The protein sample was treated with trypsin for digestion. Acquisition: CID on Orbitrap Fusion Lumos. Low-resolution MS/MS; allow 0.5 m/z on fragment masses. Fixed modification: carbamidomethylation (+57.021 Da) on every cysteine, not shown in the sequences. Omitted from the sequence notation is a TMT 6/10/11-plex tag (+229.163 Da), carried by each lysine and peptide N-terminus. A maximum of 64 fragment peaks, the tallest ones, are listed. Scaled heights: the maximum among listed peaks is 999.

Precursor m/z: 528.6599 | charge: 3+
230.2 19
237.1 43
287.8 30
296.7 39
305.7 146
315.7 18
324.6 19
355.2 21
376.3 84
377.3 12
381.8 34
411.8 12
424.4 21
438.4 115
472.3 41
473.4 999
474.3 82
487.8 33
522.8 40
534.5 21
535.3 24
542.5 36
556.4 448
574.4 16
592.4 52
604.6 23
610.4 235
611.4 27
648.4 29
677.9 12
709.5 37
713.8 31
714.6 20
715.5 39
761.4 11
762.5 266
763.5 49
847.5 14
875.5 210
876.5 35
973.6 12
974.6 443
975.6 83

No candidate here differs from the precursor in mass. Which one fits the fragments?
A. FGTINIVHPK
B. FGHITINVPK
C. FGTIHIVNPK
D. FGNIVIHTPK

Candidate A.

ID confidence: 99%
Ion assignments: y1 +K = 376.3, y2 +P = 473.4, y2^2+ = 237.1, y3 +H = 610.4, y3^2+ = 305.7, y4 +V = 709.5, y4^2+ = 355.2, b3 +FGT = 535.3, b4 +I = 648.4, b5 +N = 762.5, b5^2+ = 381.8, b6 +I = 875.5, b6^2+ = 438.4, b7 +V = 974.6, b7^2+ = 487.8, b8^2+ +H = 556.4, y3-H2O = 592.4, parent-H2O^3+ = 522.8, y2 isotope = 474.3, y3 isotope = 611.4, b5 isotope = 763.5, b6 isotope = 876.5, b7 isotope = 975.6